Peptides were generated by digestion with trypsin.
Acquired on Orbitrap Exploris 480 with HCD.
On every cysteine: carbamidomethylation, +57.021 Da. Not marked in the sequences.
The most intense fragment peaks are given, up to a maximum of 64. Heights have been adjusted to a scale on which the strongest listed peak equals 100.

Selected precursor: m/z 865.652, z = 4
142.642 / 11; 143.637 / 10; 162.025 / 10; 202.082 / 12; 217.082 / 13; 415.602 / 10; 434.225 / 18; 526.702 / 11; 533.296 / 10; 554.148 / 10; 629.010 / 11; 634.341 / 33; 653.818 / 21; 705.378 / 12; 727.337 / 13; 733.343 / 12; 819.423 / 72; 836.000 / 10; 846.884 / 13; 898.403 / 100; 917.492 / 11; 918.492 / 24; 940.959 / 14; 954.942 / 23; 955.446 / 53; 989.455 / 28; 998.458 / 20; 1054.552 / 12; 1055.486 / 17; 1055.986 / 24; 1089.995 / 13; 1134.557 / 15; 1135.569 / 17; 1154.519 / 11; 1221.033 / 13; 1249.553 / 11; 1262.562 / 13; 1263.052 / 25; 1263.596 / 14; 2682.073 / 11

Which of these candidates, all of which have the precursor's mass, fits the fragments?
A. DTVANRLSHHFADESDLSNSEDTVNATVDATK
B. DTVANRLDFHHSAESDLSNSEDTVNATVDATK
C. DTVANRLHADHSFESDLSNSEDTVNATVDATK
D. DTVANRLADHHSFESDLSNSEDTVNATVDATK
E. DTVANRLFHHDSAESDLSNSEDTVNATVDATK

Answer: E
Matched b and y ions stand at 15 for A, 15 for B, 14 for C, 14 for D and 17 for E.

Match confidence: high, 99%
Labelled peaks: internal-SN 202.082, b2 217.082, y4 434.225, y5 533.296, y6 634.341, b11^2 653.818, y7 705.378, y8 819.423, b16^2 898.403, b8 917.492, y9 918.492, b17^2 954.942, b18-H2O^2 989.455, b18^2 998.458, b9 1054.552, b19^2 1055.486, b19^2 iso1 1055.986, b20-H2O^2 1089.995, y11 1134.557, y11 iso1 1135.569, b21-H2O^2 1154.519, b22^2 1221.033, b23-H2O^2 1262.562, b23-NH3^2 1263.052, y12 1263.596